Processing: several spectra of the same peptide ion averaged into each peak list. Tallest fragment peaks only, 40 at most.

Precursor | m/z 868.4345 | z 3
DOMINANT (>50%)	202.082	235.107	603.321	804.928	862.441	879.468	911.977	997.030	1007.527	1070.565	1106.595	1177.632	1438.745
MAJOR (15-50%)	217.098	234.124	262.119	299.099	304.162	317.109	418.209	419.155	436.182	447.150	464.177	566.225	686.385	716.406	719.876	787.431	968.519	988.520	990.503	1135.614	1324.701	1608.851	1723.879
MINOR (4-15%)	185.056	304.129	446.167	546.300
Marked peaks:
304.162 → y2 +ER
418.209 → y3 +N
546.300 → y4 +K
603.321 → y5 +G
716.406 → y6 +L
879.468 → y7 +Y
1007.527 → y8 +Q
1106.595 → y9 +V
1177.632 → y10 +A
1324.701 → y11 +F
1438.745 → y12 +N
719.876 → y12^2+
1608.851 → y14 +GL
804.928 → y14^2+
1723.879 → y15 +D
862.441 → y15^2+
911.977 → y16^2+ +V
968.519 → y17^2+ +L
997.030 → y18^2+ +G
1070.565 → y19^2+ +F
202.082 → b2 +NS
317.109 → b3 +N[+0.9840]
464.177 → b4 +F
990.503 → y8-NH3
988.520 → y18-NH3^2+
185.056 → b2-NH3
299.099 → b3-H2O
446.167 → b4-H2O
447.150 → b4-NH3
436.182 → a4
234.124 → internal NF-CO
262.119 → internal NF
Likeliest peptide: NSN[+0.9840]FFGLVDGLNFAVQYLGKNER
How sure: 90%
Also possible: N[+0.9840]SNFFGLVDGLNFAVQYLGKNER (confidence 10%)
The site of the modification is ambiguous.
Modifications: deamidation on N3 | Monoisotopic mass: 2602.2816 Da | Share of listed intensity explained: 86% | Bond coverage: 19 of 22 | Protein match: Outer membrane porin F (ompF, P02931) | Order not shown by the fragments: N1-S2, G10-L11, E22-R23

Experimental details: Species of origin: Escherichia coli. Fragmentation was done with HCD.